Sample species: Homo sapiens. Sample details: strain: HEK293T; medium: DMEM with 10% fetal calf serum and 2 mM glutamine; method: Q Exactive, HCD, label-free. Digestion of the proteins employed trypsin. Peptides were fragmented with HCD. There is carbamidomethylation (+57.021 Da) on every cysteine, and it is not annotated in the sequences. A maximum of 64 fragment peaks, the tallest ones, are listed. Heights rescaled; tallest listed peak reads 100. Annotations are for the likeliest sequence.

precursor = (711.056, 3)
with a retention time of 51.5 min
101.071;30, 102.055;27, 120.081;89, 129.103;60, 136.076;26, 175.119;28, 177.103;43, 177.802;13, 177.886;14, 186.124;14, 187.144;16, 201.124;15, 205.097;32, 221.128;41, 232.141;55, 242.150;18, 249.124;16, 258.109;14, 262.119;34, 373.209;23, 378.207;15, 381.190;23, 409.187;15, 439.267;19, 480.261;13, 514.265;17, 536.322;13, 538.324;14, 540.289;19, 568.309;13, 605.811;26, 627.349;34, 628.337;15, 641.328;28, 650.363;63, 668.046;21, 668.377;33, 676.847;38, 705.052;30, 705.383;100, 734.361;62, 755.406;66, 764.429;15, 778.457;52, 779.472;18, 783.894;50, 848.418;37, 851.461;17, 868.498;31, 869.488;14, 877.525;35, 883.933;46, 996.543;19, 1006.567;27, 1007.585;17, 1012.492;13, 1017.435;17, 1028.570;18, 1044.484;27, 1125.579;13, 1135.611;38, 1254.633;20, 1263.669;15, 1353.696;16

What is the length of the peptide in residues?
The peptide is 17 residues long.

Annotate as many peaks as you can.
y1 +R 175.119
y4 +FIT 536.322
y5 +N 650.363
y6 +K 778.457
y7 +V 877.525
y7(2+) 439.267
y8 +E 1006.567
y9 +E 1135.611
y9(2+) 568.309
y10 +Q 1263.669
b4 514.265
b5 +L 627.349
b6 +Q 755.406
b6(2+) 378.207
b7 +L 868.498
b8 +Q 996.543
b9 +E 1125.579
b10 +E 1254.633
b11 +V 1353.696
y3-H2O(2+) 186.124
b4-NH3(2+) 249.124
b7-NH3 851.461
a1 102.055
prec-H2O(3+) 705.052
prec-NH3(3+) 705.383
int LQ 242.150
int QE 258.109
int NF 262.119
immonium Q 101.071
immonium F 120.081

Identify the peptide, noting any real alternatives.
EREVLQLQEEVKNFITR (confidence 0.99)

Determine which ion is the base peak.
The ion prec-NH3(3+) accounts for m/z 705.383: the whole peptide after loss of ammonia.

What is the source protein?
Small ribosomal subunit protein mS26 (MRPS26, Q9BYN8), residues 154 to 170.